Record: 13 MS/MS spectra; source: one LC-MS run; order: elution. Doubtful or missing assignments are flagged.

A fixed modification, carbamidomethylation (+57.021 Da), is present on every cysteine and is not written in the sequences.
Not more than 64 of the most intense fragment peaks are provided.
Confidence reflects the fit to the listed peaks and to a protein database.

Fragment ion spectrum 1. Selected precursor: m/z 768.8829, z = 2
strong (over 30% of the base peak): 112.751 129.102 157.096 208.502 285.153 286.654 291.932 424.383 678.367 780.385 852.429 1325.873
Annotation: 780.385 (y7) | 157.096 (b2) | 285.153 (b3) | 129.102 (a2)
Peptide: GVQLTEEGM(+15.99)TKAEK (prob. 0.60); or other (prob. 0.40)
Neutral mass: 1535.751 Da

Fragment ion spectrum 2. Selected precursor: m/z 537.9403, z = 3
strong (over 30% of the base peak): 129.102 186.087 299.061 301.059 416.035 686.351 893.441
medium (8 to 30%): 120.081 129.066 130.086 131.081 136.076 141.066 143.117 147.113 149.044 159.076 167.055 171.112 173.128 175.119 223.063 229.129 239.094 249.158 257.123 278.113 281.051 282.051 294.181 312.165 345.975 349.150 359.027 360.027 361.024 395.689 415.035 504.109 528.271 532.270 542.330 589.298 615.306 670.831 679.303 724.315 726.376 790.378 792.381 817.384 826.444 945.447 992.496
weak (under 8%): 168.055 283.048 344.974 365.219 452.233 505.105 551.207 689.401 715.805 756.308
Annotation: 147.113 (y1) | 551.207 (y4) | 679.303 (y5) | 792.381 (y6) | 893.441 (y7) | 992.496 (y8) | 532.270 (y9(2+)) | 589.298 (y10(2+)) | 670.831 (y11(2+)) | 159.076 (b2) | 129.102 (y1-18) | 130.086 (y1-17) | 141.066 (b2-18) | 131.081 (a2) | 349.150 (int(YNA)) | 136.076 (imm(Y))
Peptide: ASIYNAVTLKDCEK (prob. 0.99)
Mods: only the fixed ones
Share of listed intensity explained: 25%
Backbone bonds with an ion: 10 of 13
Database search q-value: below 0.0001
Source protein: Phosphoserine aminotransferase (serC, A0ABN3Z8H9)
Neutral mass: 1610.799 Da

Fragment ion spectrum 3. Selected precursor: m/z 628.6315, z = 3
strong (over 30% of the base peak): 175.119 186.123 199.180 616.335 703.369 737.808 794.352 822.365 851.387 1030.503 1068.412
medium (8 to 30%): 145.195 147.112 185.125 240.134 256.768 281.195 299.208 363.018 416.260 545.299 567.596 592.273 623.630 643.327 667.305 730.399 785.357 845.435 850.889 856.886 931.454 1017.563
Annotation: 175.119 (y1) | 416.260 (y3) | 545.299 (y4) | 616.335 (y5) | 703.369 (y6) | 822.365 (b7) | 1068.412 (b9)
Peptide: KFTQDSDMDLSAEIQR (prob. 0.90)
Mods: none
Share of listed intensity explained: 30%
Backbone bonds with an ion: 7 of 15
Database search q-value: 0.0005
Source protein: Acetyl-coenzyme A carboxylase carboxyl transferase subunit alpha (accA, A0ABM5LZV7)
Neutral mass: 1882.873 Da

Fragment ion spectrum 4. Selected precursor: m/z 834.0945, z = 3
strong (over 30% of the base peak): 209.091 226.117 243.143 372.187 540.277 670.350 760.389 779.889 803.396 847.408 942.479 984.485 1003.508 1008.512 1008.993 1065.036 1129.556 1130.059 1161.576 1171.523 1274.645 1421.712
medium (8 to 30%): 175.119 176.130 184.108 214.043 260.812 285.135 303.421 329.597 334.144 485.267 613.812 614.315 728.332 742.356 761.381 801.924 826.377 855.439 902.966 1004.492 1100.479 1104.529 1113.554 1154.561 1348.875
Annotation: 760.389 (y8) | 847.408 (y9) | 1003.508 (y11) | 1104.529 (y12) | 1161.576 (y13) | 1274.645 (y14) | 1421.712 (y15) | 779.889 (y16(2+)) | 1008.512 (y21(2+)) | 1065.036 (y22(2+)) | 1129.556 (y23(2+)) | 243.143 (b2) | 372.187 (b3) | 485.267 (b4) | 942.479 (b9) | 540.277 (b10(2+)) | 613.812 (b11(2+)) | 670.350 (b12(2+)) | 742.356 (y8-18) | 226.117 (b2-17) | 285.135 (int(HF)) | 614.315 (b11(2+)+i) | 1130.059 (y23(2+)+i)
Peptide: NKELAESGIHFIGTGVSGGEEGALK (prob. 0.90)
Mods: none
Share of listed intensity explained: 59%
Backbone bonds with an ion: 11 of 24
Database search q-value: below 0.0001
Source protein: 6-phosphogluconate dehydrogenase, decarboxylating (BATR1942_10240, A0ABN3ZBJ5)
Neutral mass: 2499.262 Da

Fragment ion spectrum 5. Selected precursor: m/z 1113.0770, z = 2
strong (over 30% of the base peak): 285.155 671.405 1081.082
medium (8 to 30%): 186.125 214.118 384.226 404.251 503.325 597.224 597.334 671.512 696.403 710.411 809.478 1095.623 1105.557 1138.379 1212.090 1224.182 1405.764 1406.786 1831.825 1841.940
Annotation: 1405.764 (y14) | 1841.940 (y18) | 214.118 (b2) | 285.155 (b3) | 384.226 (b4) | 186.125 (a2) | 1081.082 (parent-64(2+))
Peptide: NVAVTSTM(+15.99)GPGIKVDASTFSVK (prob. 0.60); or other (prob. 0.40)
Neutral mass: 2224.139 Da

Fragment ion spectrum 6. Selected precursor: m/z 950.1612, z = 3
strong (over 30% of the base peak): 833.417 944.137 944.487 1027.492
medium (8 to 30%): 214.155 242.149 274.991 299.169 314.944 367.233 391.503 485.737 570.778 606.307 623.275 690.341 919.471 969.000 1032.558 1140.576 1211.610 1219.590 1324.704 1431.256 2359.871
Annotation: 623.275 (y6) | 833.417 (y8) | 485.737 (y9(2+)) | 1027.492 (y10) | 1140.576 (y11) | 1211.610 (y12) | 606.307 (y12(2+)) | 1324.704 (y13) | 1032.558 (y21(2+)) | 242.149 (b2) | 299.169 (b3) | 690.341 (b13-17(2+)) | 214.155 (a2) | 944.137 (parent-18(3+)) | 944.487 (parent-17(3+))
Peptide: QLGIDEEKVNVNGGAIALGHPLGCTGTK (prob. 0.90)
Mods: only the fixed ones
Share of listed intensity explained: 77%
Backbone bonds with an ion: 10 of 27
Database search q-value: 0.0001
Source protein: acetyl-CoA C-acyltransferase (BATR1942_14335, A0ABM5M0X5)
Neutral mass: 2847.462 Da

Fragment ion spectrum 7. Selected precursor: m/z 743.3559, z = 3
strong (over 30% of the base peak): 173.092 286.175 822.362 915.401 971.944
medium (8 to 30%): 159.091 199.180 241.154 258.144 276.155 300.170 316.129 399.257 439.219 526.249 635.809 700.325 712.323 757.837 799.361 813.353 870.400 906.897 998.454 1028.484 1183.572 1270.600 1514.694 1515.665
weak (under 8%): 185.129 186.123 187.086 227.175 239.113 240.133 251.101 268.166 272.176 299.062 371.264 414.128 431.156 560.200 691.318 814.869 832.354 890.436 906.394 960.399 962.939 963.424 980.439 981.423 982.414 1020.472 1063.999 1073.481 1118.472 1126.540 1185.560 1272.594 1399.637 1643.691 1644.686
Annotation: 276.155 (y2) | 439.219 (y3) | 526.249 (y4) | 712.323 (y5) | 799.361 (y6) | 870.400 (y7) | 998.454 (y8) | 1126.540 (y9) | 1183.572 (y10) | 1270.600 (y11) | 635.809 (y11(2+)) | 1399.637 (y12) | 700.325 (y12(2+)) | 1514.694 (y13) | 757.837 (y13(2+)) | 1643.691 (y14) | 822.362 (y14(2+)) | 915.401 (y15(2+)) | 971.944 (y16(2+)) | 1028.484 (y17(2+)) | 1063.999 (y18(2+)) | 173.092 (b2) | 286.175 (b3) | 399.257 (b4) | 258.144 (y2-18) | 980.439 (y8-18) | 981.423 (y8-17) | 691.318 (y12-18(2+)) | 813.353 (y14-18(2+)) | 906.394 (y15-18(2+)) | 906.897 (y15-17(2+)) | 962.939 (y16-18(2+)) | 963.424 (y16-17(2+)) | 268.166 (b3-18) | 371.264 (a4) | 185.129 (int(AL)) | 186.123 (int(GK)) | 199.180 (int(LL-28)) | 227.175 (int(LL)) | 251.101 (int(SY)) | 272.176 (int(LW-28)) | 300.170 (int(LW)) | 316.129 (int(WE)) | 431.156 (int(WED)) | 560.200 (int(WEDE)) | 159.091 (imm(W)) | 1644.686 (y14+i)
Peptide: TALLWEDESGKQASWSYEK (prob. 0.99)
Mods: none
Share of listed intensity explained: 91%
Backbone bonds with an ion: 17 of 18
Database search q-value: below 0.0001
Source protein: Acyl-coenzyme A synthetase (BATR1942_12515, A0ABM5LZX6)
Neutral mass: 2227.046 Da

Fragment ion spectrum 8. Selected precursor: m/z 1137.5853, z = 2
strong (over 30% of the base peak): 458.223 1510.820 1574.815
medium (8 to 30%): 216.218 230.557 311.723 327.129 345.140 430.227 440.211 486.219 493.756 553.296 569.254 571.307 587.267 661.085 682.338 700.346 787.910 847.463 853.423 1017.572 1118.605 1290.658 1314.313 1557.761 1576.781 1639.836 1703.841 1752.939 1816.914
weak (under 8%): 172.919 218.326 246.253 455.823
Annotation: 847.463 (y9) | 1017.572 (y11) | 1118.605 (y12) | 1574.815 (y17) | 787.910 (y17(2+)) | 1703.841 (y18) | 1816.914 (y19) | 345.140 (b4) | 458.223 (b5) | 571.307 (b6) | 700.346 (b7) | 1510.820 (y17-64) | 1752.939 (y19-64) | 327.129 (b4-18) | 440.211 (b5-18) | 553.296 (b6-18) | 682.338 (b7-18) | 430.227 (a5)
Peptide: AGDTIIEPTSGNTGIGLAM(+15.99)VAAAK (prob. 0.90)
Mods: oxidation on M19
Share of listed intensity explained: 71%
Backbone bonds with an ion: 7 of 23
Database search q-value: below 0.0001
Source protein: Cysteine synthase (BATR1942_18975, A0ABN3ZKM5)
Neutral mass: 2273.156 Da

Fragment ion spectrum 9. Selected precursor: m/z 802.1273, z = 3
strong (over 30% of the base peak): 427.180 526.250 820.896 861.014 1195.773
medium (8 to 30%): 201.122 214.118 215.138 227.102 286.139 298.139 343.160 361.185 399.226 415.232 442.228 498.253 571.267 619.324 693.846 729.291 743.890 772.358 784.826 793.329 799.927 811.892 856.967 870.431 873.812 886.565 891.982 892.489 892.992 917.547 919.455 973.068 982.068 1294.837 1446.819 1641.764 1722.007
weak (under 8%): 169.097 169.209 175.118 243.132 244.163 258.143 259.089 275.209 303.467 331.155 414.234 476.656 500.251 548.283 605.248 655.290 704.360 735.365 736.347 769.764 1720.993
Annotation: 275.209 (y2) | 886.565 (y7) | 1195.773 (y10) | 1294.837 (y11) | 1720.993 (y15) | 861.014 (y15(2+)) | 917.547 (y16(2+)) | 982.068 (y17(2+)) | 286.139 (b3) | 343.160 (b4) | 442.228 (b5) | 571.267 (b6) | 973.068 (y17-18(2+)) | 258.143 (a3) | 414.234 (a5) | 298.139 (int(PAE)) | 427.180 (int(PAEE)) | 526.250 (int(PAEEV)) | 1722.007 (y15+i)
Peptide: GDLGVEIPAEEVPLVQKELIKK (prob. 0.90)
Mods: none
Share of listed intensity explained: 49%
Backbone bonds with an ion: 9 of 21
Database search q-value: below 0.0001
Source protein: Pyruvate kinase (BATR1942_12375, A0ABM5M011)
Neutral mass: 2403.360 Da

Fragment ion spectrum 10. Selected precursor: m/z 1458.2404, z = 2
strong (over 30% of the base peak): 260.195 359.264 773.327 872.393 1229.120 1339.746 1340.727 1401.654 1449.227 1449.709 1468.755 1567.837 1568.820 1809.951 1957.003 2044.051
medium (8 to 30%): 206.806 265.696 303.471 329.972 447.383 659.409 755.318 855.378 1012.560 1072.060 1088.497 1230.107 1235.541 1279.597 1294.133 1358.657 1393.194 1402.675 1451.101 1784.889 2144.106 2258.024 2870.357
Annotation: 260.195 (y2) | 359.264 (y3) | 659.409 (y6) | 1012.560 (y10) | 1339.746 (y13) | 1468.755 (y14) | 1567.837 (y15) | 1809.951 (y17) | 1957.003 (y18) | 2044.051 (y19) | 1072.060 (y20(2+)) | 1229.120 (y23(2+)) | 773.327 (b7) | 872.393 (b8) | 1235.541 (b11) | 755.318 (b7-18) | 855.378 (b8-17) | 1088.497 (b10-18) | 1449.227 (parent-18(2+)) | 1449.709 (parent-17(2+))
Peptide: SLEEGQEVSFEIVEGNRGPQASNVVKL (prob. 0.90)
Mods: none
Share of listed intensity explained: 64%
Backbone bonds with an ion: 13 of 26
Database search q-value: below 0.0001
Source protein: RNA-helicase co-factor (BATR1942_08815, A0ABM5LXX8)
Neutral mass: 2914.466 Da

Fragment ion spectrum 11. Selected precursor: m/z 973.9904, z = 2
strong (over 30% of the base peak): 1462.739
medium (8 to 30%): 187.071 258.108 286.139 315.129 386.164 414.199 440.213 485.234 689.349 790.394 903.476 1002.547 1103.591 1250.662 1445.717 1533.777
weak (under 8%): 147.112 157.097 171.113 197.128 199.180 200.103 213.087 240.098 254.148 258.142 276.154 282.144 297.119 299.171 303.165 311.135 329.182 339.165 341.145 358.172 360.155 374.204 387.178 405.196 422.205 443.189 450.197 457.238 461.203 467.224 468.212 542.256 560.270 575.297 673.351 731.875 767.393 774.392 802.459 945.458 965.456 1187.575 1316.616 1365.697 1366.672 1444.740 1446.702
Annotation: 147.112 (y1) | 276.154 (y2) | 405.196 (y3) | 575.297 (y5) | 689.349 (y6) | 790.394 (y7) | 903.476 (y8) | 1002.547 (y9) | 1103.591 (y10) | 1250.662 (y11) | 1365.697 (y12) | 1462.739 (y13) | 731.875 (y13(2+)) | 1533.777 (y14) | 767.393 (y14(2+)) | 157.097 (b2) | 286.139 (b3) | 414.199 (b4) | 485.234 (b5) | 1444.740 (y13-18) | 1445.717 (y13-17) | 467.224 (b5-18) | 468.212 (b5-17) | 258.142 (a3) | 457.238 (a5) | 171.113 (int(GL)) | 187.071 (int(GE)) | 200.103 (int(QA)) | 213.087 (int(PD)) | 240.098 (int(EQ-18)) | 258.108 (int(EQ)) | 297.119 (int(GEQ-18)) | 315.129 (int(GEQ)) | 329.182 (int(LTN)) | 360.155 (int(PDF)) | 386.164 (int(GEQA)) | 461.203 (int(PDFT)) | 560.270 (int(PDFTV)) | 673.351 (int(PDFTVL))
Peptide: VGEQAPDFTVLTNGLEEK (prob. 0.99)
Mods: none
Share of listed intensity explained: 81%
Backbone bonds with an ion: 15 of 17
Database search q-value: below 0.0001
Source protein: Thiol peroxidase (tpx, A0ABM5M002)
Neutral mass: 1945.966 Da

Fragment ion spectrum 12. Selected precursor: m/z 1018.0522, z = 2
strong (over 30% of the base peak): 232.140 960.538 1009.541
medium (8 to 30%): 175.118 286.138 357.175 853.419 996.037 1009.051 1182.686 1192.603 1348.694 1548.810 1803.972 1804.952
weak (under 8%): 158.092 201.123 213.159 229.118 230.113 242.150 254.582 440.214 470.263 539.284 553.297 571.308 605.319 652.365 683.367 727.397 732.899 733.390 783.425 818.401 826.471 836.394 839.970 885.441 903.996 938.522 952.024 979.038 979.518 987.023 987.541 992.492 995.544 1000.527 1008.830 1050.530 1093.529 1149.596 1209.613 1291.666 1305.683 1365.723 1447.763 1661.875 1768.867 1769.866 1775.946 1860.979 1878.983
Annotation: 175.118 (y1) | 232.140 (y2) | 853.419 (y7) | 605.319 (y10(2+)) | 1365.723 (y12) | 683.367 (y12(2+)) | 732.899 (y13(2+)) | 783.425 (y14(2+)) | 839.970 (y15(2+)) | 903.996 (y17(2+)) | 960.538 (y18(2+)) | 229.118 (b2) | 286.138 (b3) | 357.175 (b4) | 470.263 (b5) | 571.308 (b6) | 727.397 (b8) | 826.471 (b9) | 1182.686 (b12) | 1803.972 (b17) | 1860.979 (b18) | 158.092 (y1-17) | 836.394 (y7-17) | 992.492 (y8-17) | 1093.529 (y9-17) | 1192.603 (y10-17) | 1291.666 (y11-17) | 1348.694 (y12-17) | 1447.763 (y13-17) | 1548.810 (y14-17) | 1661.875 (y15-17) | 952.024 (y18-17(2+)) | 553.297 (b6-18) | 652.365 (b7-18) | 201.123 (a2) | 1009.051 (parent-18(2+)) | 242.150 (int(LGA))
Peptide: DLGALTVGVVTRPFTFEGR (prob. 0.99)
Mods: none
Share of listed intensity explained: 71%
Backbone bonds with an ion: 12 of 18
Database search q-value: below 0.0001
Source protein: Cell division protein FtsZ (ftsZ, A0ABM5LVY4)
Neutral mass: 2034.090 Da

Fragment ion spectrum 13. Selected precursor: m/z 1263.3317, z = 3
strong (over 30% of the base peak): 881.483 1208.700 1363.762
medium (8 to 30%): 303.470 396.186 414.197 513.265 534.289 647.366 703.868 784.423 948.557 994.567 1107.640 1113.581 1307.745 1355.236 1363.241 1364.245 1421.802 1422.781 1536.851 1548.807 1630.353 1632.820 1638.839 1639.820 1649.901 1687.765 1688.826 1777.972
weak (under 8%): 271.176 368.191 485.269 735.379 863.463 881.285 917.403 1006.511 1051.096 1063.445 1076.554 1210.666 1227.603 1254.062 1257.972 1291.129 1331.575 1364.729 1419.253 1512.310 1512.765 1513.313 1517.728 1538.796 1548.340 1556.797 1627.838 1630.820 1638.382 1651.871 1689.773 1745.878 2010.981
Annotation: 534.289 (y6) | 647.366 (y7) | 784.423 (y8) | 881.483 (y9) | 994.567 (y10) | 1107.640 (y11) | 1208.700 (y12) | 1307.745 (y13) | 1421.802 (y14) | 1536.851 (y15) | 1649.901 (y16) | 1777.972 (y17) | 1051.096 (y20(2+)) | 1363.241 (y26(2+)) | 1556.797 (y29(2+)) | 1638.382 (y30(2+)) | 414.197 (b5) | 513.265 (b6) | 1063.445 (b10) | 1687.765 (b16) | 2010.981 (b19) | 1627.838 (b30(2+)) | 863.463 (y9-18) | 1419.253 (y27-17(2+)) | 1548.340 (y29-17(2+)) | 396.186 (b5-18) | 485.269 (a6)
Peptide: GAGLDVYEEEPVAKDNPLLQLDNVTLLPHIGSATAK (prob. 0.90)
Mods: none
Share of listed intensity explained: 57%
Backbone bonds with an ion: 17 of 35
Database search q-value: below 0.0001
Source protein: 2-hydroxyacid dehydrogenase (BATR1942_15240, A0ABN3ZEP6)
Neutral mass: 3786.973 Da

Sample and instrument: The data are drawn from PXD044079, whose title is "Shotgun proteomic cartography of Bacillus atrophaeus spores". Sample source (organism): Bacillus atrophaeus ATCC 9372. Proteolytic enzyme: trypsin. Recorded on Q Exactive HF.